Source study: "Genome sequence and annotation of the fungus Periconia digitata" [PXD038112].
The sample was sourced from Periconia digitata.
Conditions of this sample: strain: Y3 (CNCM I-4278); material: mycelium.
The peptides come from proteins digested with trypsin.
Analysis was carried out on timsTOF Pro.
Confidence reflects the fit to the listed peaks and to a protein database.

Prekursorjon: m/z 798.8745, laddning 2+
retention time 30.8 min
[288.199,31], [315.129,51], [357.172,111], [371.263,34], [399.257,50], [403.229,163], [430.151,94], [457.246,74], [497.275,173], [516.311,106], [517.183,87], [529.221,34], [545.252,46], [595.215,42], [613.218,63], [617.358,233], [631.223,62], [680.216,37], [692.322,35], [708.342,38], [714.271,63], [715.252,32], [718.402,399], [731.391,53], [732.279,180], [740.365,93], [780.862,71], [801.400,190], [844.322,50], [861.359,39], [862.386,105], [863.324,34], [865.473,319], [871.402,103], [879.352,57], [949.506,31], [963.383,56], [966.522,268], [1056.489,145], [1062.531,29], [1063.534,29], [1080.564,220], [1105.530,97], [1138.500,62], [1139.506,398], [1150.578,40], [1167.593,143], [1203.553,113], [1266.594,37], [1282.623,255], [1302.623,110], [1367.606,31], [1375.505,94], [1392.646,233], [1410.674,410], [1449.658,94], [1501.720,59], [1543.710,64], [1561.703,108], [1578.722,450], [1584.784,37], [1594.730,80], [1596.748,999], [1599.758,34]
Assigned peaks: 288.199 [y2], 403.229 [y3], 516.311 [y4], 617.358 [y5], 718.402 [y6], 865.473 [y7], 966.522 [y8], 1080.564 [y9], 1167.593 [y10], 1282.623 [y11], 1410.674 [y12], 315.129 [b3], 430.151 [b4], 517.183 [b5], 631.223 [b6], 732.279 [b7], 879.352 [b8], 949.506 [y8-NH3], 1062.531 [y9-H2O], 1063.534 [y9-NH3], 1150.578 [y10-NH3], 1392.646 [y12-H2O], 613.218 [b6-H2O], 714.271 [b7-H2O], 715.252 [b7-NH3], 1596.748 [p]
Suggested sequence: DAQDSNTFTTIDLR
Assignment confidence: 99%
Not ruled out: none
Formula: C66H105N19O27
Theoretical neutral mass: 1595.7427 Da
Backbone bonds with an ion: 11 of 13
Source protein: Peptidase A1 domain-containing protein (PDIGIT_LOCUS2820, A0A9W4U7X2)
Residues: 323-336
Stretches of unproven order: D1-A2, L13-R14